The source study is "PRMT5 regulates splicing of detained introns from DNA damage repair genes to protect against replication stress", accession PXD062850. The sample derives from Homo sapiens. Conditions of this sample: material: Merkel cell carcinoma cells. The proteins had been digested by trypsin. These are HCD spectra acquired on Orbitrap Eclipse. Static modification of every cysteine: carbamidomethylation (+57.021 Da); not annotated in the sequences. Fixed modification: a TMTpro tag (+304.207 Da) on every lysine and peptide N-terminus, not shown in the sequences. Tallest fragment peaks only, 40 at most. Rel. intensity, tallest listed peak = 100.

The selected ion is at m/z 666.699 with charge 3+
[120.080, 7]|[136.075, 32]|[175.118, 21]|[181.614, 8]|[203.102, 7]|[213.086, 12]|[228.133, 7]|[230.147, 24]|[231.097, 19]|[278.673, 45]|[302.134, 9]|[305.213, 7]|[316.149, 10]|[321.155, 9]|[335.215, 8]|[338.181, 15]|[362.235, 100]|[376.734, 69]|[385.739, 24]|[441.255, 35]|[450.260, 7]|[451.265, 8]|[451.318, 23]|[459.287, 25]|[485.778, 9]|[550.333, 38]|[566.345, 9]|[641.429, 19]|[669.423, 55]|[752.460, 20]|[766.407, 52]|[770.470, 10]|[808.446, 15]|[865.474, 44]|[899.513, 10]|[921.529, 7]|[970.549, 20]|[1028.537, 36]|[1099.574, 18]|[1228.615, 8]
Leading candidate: GPPITEAYVTDVLYR
How sure: secure
Modifications: only the fixed ones
Chemical formula: C86[13C]7H145N19[15N]2O27
Theoretical neutral mass: 1997.0794 Da
Cleavages seen: 12 of 14
Residues the ladder does not order: P3-I4, T10-D11
Peaks accounted for: 136.08 [immonium Y], 175.12 [y1], 203.10 [internal TE-CO], 213.09 [internal TE-H2O], 231.10 [internal TE], 302.13 [internal TEA], 305.21 [cleaved tag], 316.15 [internal VTD], 321.16 [y2-NH3], 338.18 [y2], 362.24 [b1], 451.27 [y3], 459.29 [b2], 550.33 [y4], 641.43 [a4], 669.42 [b4], 752.46 [b5-H2O], 766.41 [y6], 770.47 [b5], 865.47 [y7], 899.51 [b6], 970.55 [b7], 1028.54 [y8], 1099.57 [y9], 1228.62 [y10]